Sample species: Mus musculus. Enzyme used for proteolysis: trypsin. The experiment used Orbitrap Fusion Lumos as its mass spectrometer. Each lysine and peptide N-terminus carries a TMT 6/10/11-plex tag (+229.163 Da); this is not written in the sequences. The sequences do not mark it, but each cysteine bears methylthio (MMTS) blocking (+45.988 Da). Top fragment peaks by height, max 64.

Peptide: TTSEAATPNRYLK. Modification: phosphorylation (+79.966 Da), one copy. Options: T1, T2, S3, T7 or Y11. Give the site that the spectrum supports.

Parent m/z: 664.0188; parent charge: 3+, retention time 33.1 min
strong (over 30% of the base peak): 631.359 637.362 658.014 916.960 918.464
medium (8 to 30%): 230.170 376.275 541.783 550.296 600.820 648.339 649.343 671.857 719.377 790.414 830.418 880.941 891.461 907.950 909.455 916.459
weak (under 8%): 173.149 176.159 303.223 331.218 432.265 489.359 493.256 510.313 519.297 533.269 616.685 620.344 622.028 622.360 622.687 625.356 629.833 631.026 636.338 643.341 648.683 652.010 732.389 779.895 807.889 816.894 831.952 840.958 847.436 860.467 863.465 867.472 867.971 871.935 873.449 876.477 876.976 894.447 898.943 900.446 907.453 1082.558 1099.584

site: Y11 | peptide: TTSEAATPNRY(+79.97)LK. y6^2 at 550.296, y3 at 732.389 and b7 at 891.461: consistent with Y11, not with T7. What is seen for y6^2 at 550.296, b6 at 790.414 and b7 at 891.461 fits Y11 and does not fit S3. A fit to y6^2 at 550.296, b6 at 790.414 and b7 at 891.461 is obtained with Y11 and not with T2.

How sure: 99%
Peak assignments: y1 = 376.28 | y2 = 489.36 | y3 = 732.39 | y6 = 1099.58 | y6^2 = 550.30 | y7^2 = 600.82 | y8^2 = 636.34 | y9^2 = 671.86 | y11^2 = 779.90 | y12^2 = 830.42 | b1 = 331.22 | b2 = 432.27 | b3 = 519.30 | b4 = 648.34 | b5 = 719.38 | b6 = 790.41 | b7 = 891.46 | b10^2 = 629.83 | b12^2 = 807.89 | y5-17^2 = 493.26 | y6-17 = 1082.56 | y6-17^2 = 541.78 | b7-18 = 873.45 | a1 = 303.22 | a4 = 620.34 | a7 = 863.47 | p-98^3 = 631.36 | p-18^3 = 658.01 | cleaved tag = 230.17